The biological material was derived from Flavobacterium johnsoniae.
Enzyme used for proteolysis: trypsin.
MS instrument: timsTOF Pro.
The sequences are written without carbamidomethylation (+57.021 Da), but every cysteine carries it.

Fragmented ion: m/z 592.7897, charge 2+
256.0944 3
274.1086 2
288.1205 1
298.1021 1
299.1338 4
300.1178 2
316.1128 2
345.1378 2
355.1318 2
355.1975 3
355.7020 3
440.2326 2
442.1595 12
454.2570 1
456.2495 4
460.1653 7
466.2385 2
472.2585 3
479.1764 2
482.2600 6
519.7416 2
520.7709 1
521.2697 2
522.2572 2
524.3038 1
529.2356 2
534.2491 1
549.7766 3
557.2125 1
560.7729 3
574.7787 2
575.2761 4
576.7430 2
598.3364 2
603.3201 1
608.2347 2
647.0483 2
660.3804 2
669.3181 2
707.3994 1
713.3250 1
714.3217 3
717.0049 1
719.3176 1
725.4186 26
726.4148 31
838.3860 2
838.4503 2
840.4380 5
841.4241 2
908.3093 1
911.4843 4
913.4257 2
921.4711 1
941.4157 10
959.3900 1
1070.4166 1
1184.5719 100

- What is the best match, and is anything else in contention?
  GSEADPRPMPK
P(correct): 99%

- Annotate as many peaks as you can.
  precursor 1184.5719; y6 725.4186; b5-H2O 442.1595; b9 941.4157; b5 460.1653; int PRPM 482.2600; y7 840.4380; y8 2+ 456.2495; y8 911.4843; b3-H2O 256.0944; y4 472.2585; int EAD 316.1128; a9 913.4257; b10 2+ 519.7416; b3 274.1086; b4 345.1378; y9 2+ 520.7709; b6 557.2125; b7 713.3250; int EAD-H2O 298.1021; int SEA 288.1205

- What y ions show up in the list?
  y4, y6, y7, y8 and y9.

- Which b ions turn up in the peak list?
  b3, b4, b5, b6, b7, b9 and b10.

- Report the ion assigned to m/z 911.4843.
  It is y8 at m/z 911.4843: the last 8 residues (ADPRPMPK), charge 1+.